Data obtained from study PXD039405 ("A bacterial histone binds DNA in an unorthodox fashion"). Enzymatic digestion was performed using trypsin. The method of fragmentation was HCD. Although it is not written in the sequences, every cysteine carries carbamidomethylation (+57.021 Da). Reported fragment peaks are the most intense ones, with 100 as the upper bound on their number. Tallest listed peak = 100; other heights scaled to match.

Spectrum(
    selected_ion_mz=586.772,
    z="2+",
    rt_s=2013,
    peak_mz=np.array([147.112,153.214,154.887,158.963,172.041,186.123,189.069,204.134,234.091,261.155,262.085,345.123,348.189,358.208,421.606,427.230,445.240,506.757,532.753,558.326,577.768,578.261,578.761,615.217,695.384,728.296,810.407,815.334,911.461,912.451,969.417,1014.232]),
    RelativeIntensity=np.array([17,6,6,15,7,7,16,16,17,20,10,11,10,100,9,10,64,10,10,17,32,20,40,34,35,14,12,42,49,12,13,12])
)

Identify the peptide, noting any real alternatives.
1. CTTDHISPGGK (secure, 99%)

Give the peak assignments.
y1 147.112 | y2 204.134 | y3 261.155 | y4 358.208 | y5 445.240 | y6 558.326 | y7 695.384 | y7++ 348.189 | y8 810.407 | y9 911.461 | y10++ 506.757 | b2 262.085 | b5 615.217 | b6 728.296 | b7 815.334 | b9 969.417 | y2-H2O 186.123 | y5-H2O 427.230 | b3-H2O 345.123 | a2 234.091 | p-H2O++ 577.768 | p-NH3++ 578.261

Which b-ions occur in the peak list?
b2, b5, b6, b7 and b9.

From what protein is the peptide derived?
Aconitate hydratase A (AZI87_01405, A0A162GEI8, Bdellovibrio bacteriovorus), residues 566 to 576 (other genes whose proteins hold it: 3).

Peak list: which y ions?
y1, y2, y3, y4, y5, y6, y7, y8, y9 and y10.